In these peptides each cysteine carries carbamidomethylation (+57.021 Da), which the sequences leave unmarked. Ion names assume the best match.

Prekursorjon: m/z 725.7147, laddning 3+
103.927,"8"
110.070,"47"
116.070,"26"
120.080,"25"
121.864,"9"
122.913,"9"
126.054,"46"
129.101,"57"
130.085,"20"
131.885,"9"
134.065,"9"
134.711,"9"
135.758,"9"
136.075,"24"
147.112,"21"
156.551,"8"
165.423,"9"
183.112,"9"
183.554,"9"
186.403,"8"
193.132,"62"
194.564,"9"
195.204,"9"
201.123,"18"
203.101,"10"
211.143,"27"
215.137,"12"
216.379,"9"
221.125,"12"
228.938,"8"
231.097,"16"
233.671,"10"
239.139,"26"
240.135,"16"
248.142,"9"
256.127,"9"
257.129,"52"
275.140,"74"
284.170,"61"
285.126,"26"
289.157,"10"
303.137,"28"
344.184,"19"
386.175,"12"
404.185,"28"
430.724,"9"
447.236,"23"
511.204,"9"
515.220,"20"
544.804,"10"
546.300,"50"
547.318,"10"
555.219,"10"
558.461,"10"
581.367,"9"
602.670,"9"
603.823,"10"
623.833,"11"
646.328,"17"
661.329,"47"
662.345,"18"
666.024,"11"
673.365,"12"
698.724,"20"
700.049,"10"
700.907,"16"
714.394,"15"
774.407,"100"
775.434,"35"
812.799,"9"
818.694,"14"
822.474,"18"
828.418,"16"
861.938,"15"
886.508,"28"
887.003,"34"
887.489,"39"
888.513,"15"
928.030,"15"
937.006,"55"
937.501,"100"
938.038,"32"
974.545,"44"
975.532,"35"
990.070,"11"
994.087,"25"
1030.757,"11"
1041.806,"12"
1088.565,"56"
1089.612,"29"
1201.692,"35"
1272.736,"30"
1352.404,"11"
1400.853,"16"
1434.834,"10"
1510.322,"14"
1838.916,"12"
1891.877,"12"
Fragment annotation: 147.11 y1 +K, 284.17 y2 +H, 447.24 y3 +Y, 546.30 y4 +V, 661.33 y5 +D, 774.41 y6 +I, 887.49 y7 +I, 974.55 y8 +S, 1088.57 y9 +N, 700.91 y12(2+) +KAL, 937.01 y16(2+), 303.14 b2 +(+42.01)-M(+15.99)L, 404.19 b3 +T, 129.10 y1-H2O, 130.09 y1-NH3, 239.14 b2-CH4SO, 285.13 b2-H2O, 386.18 b3-H2O, 515.22 b4-H2O, 937.50 b16-H2O(2+), 275.14 a2, 183.11 int(SI-H2O), 201.12 int(SI), 203.10 int(TE-CO), 215.14 int(LT), 231.10 int(TE), 344.18 int(LTE), 110.07 imm(H), 136.08 imm(Y)
Shortlist:
1. (+42.01)-M(+15.99)LTELEKALNSIIDVYHK - 0.99
Monoisotopic mass: 2174.1293 Da
Error: -3.2 ppm
Intensity explained: 48%
Bonds covered: 12 of 17
Protein: Protein S100-A8 (S100A8, P05109)
Location: 1-18
Protein's organism: Homo sapiens
Stretches of unproven order: M1-L2, E4-E6, K7-L9

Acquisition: The sample was obtained from Homo sapiens. Digest: trypsin. The method of fragmentation was HCD.